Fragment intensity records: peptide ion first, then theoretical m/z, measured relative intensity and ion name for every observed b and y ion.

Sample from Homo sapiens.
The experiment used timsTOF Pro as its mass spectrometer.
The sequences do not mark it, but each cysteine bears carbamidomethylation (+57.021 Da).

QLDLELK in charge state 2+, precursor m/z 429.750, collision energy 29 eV
260.197 577 y2
389.239 677 y3
502.324 342 y4
617.350 691 y5
712.388 999 b6
730.435 235 y6

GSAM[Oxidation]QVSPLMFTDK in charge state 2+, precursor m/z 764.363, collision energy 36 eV
262.140 592 y2
363.133 548 b4
363.187 925 y3
510.256 999 y4
641.296 562 y5
754.380 733 y6
851.433 407 y7
938.465 511 y8
1037.534 348 y9
1165.538 533 b11
1312.628 348 y11
1381.613 303 b13

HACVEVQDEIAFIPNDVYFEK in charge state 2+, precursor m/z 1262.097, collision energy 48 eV
586.287 688 y4
597.245 366 b5
696.313 833 b6
1011.478 999 y8
1124.562 755 y9
1252.563 766 b11
1271.631 721 y10
1399.631 100 b12

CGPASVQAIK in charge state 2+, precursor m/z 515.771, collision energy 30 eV
315.112 389 b3
331.234 538 y3
386.149 248 b4
558.361 662 y5
572.250 43 b6
645.393 606 y6
716.430 751 y7
813.483 999 y8
870.504 384 y9

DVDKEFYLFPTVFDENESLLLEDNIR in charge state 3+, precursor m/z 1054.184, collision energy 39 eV
288.203 999 y2
402.246 920 y3
458.225 519 b4
517.273 350 y4
579.279 497 b9^2
646.315 226 y5
658.346 830 y11^2
678.330 508 b11^2
727.864 683 b12^2
734.336 271 b6
759.400 717 y6
872.484 564 y7
897.399 519 b7
923.433 429 b15^2
953.973 457 y16^2
985.568 119 y8
1002.500 615 y17^2
1010.483 282 b8
1072.600 559 y9
1076.034 243 y18^2
1088.491 390 b18^2
1132.576 519 y19^2
1145.034 751 b19^2
1157.551 209 b9
1201.576 649 b20^2
1201.642 310 y10
1258.118 722 b21^2
1315.685 384 y11
1352.163 502 y22^2
1355.652 277 b11
1454.720 107 b12

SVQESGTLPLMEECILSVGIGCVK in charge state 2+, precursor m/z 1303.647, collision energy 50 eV
315.166 737 b3
463.233 652 y4
576.317 576 y5
633.339 804 y6
689.310 652 b7
732.407 898 y7
802.394 999 b8
819.439 423 y8
932.523 550 y9
1012.531 491 b10
1594.764 457 y14

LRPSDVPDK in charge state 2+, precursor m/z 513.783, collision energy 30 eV
262.140 290 y2
270.192 356 b2
359.193 300 y3
454.277 201 b4
458.261 83 y4
569.304 894 b5
660.320 226 y6
668.373 999 b6
757.373 123 y7
880.452 179 b8

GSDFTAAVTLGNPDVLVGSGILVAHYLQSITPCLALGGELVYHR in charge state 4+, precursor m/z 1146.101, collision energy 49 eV
475.241 611 y3
508.204 549 b5
574.310 358 y4
579.241 530 b6
614.346 284 y11^2
650.278 228 b7
687.394 537 y5
742.888 179 y13^2
749.346 999 b8
793.411 555 y14^2
816.436 561 y6
930.479 55 y8
1020.500 314 b11
1043.563 364 y9
1114.600 327 y10
1134.543 265 b12
1164.102 475 y20^2
1199.620 438 y21^2
1462.776 450 y27^2
1484.768 228 y13
1585.816 351 y14

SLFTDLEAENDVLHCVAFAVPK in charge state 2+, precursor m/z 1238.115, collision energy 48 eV
244.166 735 y2
561.340 959 y5
1006.473 999 b9
1028.535 408 y9
1240.687 168 y11
1355.714 679 y12

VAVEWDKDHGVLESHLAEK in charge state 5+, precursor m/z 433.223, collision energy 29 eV
399.224 642 b4
460.277 344 y4
618.804 529 b11^2
684.367 635 y6
813.410 999 y7
926.494 357 y8
1082.584 238 y10

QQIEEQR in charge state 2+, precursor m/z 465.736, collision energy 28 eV
257.124 366 b2
303.178 275 y2
432.220 319 y3
561.263 999 y4
674.347 877 y5
756.352 271 b6
802.405 448 y6

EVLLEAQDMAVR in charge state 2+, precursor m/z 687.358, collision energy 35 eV
342.202 906 b3
345.224 536 y3
455.286 566 b4
591.292 844 y5
719.350 679 y6
790.388 937 y7
919.430 999 y8
1032.514 669 y9
1145.598 598 y10